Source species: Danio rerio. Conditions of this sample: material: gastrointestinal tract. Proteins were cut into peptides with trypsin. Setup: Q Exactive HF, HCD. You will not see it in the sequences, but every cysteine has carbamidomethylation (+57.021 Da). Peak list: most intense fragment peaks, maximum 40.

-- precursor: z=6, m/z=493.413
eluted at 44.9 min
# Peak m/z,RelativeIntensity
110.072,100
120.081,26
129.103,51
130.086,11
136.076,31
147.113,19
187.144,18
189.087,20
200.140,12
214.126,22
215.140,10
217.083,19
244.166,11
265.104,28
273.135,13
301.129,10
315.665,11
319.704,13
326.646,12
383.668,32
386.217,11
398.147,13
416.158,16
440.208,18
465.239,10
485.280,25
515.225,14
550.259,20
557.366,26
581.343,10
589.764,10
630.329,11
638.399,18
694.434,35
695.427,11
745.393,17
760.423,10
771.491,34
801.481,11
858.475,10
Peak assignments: y1 = 147.113, y6 = 630.329, y6^2+ = 315.665, y9^2+ = 465.239, b2 = 301.129, b3 = 416.158, b4 = 515.225, b5^2+ = 326.646, b6^2+ = 383.668, b7^2+ = 440.208, b9^2+ = 550.259, y1-H2O = 129.103, y1-NH3 = 130.086, b3-H2O = 398.147, a2 = 273.135, int(ST) = 189.087, Imm-H = 110.072, Imm-Y = 136.076
Sequences that fit:
#1 HYDVHNLYGLSHTKPTYDALHSTTGK | 90%
Modifications: none
Formula: C132H195N37O41
Monoisotopic mass: 2954.4311 Da
Backbone bonds with an ion: 10 of 25
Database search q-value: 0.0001
Protein: Sucrase-isomaltase, intestinal (si, A0AC58HWA7)
Organism: Danio rerio
Precursor neutral mass: 2954.434 Da